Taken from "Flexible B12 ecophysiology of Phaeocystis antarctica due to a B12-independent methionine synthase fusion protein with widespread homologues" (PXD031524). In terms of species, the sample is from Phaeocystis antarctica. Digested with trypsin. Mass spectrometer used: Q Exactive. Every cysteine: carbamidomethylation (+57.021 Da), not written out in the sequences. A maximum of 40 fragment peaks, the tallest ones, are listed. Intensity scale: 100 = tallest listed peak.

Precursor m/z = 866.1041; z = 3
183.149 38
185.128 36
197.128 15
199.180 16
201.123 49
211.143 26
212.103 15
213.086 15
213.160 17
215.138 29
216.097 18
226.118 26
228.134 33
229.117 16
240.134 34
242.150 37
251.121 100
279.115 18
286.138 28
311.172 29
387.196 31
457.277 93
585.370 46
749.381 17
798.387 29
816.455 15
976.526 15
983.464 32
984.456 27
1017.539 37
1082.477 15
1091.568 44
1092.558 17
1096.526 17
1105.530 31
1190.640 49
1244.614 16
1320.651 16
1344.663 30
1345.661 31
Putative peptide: MFTNGDLGELQTVVDEYVKPAAAK
Confidence: 0.90
Modifications: none
Elemental formula: C115H182N28O38S
Calculated mass: 2595.2891 Da
From protein: 60S acidic ribosomal protein P0 (PANT1444_LOCUS3952, A0A7S0E6J0)
Location: 88-111
Protein's organism: Phaeocystis antarctica
Cleavage: one end was not made by the enzyme
Assignments:
ion	m/z
y5	457.277
y6	585.370
y10	1091.568
y11	1190.640
y15++	816.455
b2	279.115
y2-NH3	201.123
a2	251.121
int PAA	240.134
int GDL	286.138
int PAAA	311.172